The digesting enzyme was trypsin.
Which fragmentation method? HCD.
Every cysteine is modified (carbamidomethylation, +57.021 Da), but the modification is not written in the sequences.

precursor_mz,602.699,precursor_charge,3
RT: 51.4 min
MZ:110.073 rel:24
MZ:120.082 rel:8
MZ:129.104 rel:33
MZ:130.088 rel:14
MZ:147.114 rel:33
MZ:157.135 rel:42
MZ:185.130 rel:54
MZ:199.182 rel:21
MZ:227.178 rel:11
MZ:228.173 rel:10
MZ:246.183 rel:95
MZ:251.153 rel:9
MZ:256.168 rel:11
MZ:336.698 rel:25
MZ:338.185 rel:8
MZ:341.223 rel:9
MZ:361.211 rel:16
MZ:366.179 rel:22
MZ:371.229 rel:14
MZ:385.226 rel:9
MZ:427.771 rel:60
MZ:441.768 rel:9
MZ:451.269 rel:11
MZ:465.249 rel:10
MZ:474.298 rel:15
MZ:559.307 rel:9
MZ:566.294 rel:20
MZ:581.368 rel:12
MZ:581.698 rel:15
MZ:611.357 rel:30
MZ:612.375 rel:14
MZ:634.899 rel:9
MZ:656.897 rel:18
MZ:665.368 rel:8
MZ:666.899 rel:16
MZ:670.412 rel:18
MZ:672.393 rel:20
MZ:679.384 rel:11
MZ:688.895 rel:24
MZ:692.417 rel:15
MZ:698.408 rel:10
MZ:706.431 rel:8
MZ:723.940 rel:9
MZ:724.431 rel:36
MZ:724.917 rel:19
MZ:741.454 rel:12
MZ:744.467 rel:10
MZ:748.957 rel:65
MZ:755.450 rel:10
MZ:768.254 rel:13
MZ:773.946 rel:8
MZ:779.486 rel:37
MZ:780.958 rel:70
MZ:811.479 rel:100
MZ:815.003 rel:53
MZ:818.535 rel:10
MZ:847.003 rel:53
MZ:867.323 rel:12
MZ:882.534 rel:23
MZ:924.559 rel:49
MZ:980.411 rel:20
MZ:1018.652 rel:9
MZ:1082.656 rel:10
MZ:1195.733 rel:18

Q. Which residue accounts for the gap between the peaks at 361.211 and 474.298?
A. The difference is 113.087, which corresponds to leucine or isoleucine (L/I), residue mass 113.084.

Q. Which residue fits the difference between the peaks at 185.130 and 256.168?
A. Delta = 71.038; match: alanine (A) (residue mass 71.037).

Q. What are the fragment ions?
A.
ion	m/z
y1 +K	147.114
y2 +V	246.183
y3 +D	361.211
y4 +L	474.298
y5 +H	611.357
y7 +SL	811.479
y8 +L	924.559
y15++	847.003
b2 +IA	185.130
b3 +A	256.168
b6 +LRM(ox)	672.393
b6++	336.698
b7++ +P	385.226
b8 +L	882.534
b8++	441.768
b10 +LS	1082.656
b11 +L	1195.733
b12++ +H	666.899
b14++ +LD	780.958
y1-H2O	129.104
y1-NH3	130.088
y6-H2O	706.431
y15-CH4SO++	815.003
b8-CH4SO	818.535
b10-CH4SO	1018.652
a2	157.135
a3	228.173
parent-CH4SO+++	581.368
int LL-CO	199.182
int LL	227.178
int LH	251.153
int SLH	338.185
int HLD	366.179
int LSLH	451.269
int HLDV	465.249
immonium H	110.073
parent-CH4SO+++ isotope	581.698

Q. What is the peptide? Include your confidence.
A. IAALRM(ox)PLLSLHLDVK
How sure: very strong

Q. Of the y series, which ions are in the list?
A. y1, y2, y3, y4, y5, y7, y8 and y15.

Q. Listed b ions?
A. b2, b3, b6, b7, b8, b10, b11, b12 and b14.